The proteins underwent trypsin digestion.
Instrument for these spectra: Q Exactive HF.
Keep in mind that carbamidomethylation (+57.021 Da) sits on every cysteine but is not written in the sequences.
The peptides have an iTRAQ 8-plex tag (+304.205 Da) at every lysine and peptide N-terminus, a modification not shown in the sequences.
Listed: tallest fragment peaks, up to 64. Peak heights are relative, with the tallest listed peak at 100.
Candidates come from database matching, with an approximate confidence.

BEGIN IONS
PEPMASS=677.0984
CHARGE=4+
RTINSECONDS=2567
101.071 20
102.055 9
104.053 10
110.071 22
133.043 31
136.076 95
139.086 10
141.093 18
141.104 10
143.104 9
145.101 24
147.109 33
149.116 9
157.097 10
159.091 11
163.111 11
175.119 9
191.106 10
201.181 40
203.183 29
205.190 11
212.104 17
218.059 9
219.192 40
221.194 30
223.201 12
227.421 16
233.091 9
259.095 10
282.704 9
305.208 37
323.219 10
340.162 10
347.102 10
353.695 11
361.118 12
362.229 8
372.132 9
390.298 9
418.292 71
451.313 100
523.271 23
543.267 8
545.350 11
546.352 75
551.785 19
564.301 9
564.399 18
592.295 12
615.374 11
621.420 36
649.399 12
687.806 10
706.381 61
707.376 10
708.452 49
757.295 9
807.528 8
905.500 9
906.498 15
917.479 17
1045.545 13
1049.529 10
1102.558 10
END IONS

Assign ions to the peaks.
y1 (451.313); y2 (564.399); y2 2+ (282.704); y3 (621.420); y4 (708.452); y5 (807.528); b1 (418.292); b2 (546.352); b3 (706.381); b5 (917.479); b6 (1045.545); b7 (1102.558); a1 (390.298); int PN (212.104); int GC (218.059); int PNQ (340.162); int GCE (347.102); int CEA (361.118); int CPN (372.132); immonium Q (101.071); immonium E (102.055); immonium C(cam) (133.043); immonium Y (136.076)

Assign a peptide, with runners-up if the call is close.
IQCPNQGCEAVYSSVSGLK
Confidence in the match: 99%

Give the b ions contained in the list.
b1, b2, b3, b5, b6 and b7.

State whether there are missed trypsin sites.
No site was missed.

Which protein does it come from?
Zinc finger protein 512 (ZNF512, A0A452DUH4), residues 406 to 424 (shared; other genes: 2).

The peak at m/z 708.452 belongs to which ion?
mz=708.452; ion=y4; description=the last 4 residues (SGLK), charge 1+